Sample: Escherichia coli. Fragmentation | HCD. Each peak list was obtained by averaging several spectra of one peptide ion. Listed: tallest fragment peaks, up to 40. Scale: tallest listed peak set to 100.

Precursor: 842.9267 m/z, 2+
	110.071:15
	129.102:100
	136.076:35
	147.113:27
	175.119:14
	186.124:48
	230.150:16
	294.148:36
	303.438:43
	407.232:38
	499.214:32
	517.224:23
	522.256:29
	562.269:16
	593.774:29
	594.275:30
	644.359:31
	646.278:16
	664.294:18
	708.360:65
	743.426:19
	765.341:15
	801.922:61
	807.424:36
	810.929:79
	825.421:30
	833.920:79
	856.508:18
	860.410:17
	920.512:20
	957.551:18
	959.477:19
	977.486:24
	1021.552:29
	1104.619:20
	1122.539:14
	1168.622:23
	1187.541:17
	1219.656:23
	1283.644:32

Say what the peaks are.
mz,ion
129.102,y1-18
147.113,y1
186.124,int. GK
230.150,y2-64
294.148,y2
407.232,y3
499.214,b5-18
517.224,b5
522.256,y4
644.359,y6-64
646.278,b6-18
664.294,b6
708.360,y6
743.426,y7-64
765.341,b7
807.424,y7
810.929,prec-64^2+
833.920,prec-18^2+
856.508,y8-64
860.410,b8-18
920.512,y8
957.551,y9-64
959.477,b9-18
977.486,b9
1021.552,y9
1104.619,y10-64
1168.622,y10
1219.656,y11-64
1283.644,y11

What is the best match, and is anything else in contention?
ESGKDFTLVSVDLM[+15.9949]K (0.99)

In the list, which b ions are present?
b5, b6, b7 and b9.

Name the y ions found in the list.
y1, y2, y3, y4, y6, y7, y8, y9, y10 and y11.

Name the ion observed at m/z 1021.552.
The annotation at m/z 1021.552 is y9, which stands for the last 9 residues (TLVSVDLMK), charge 1+.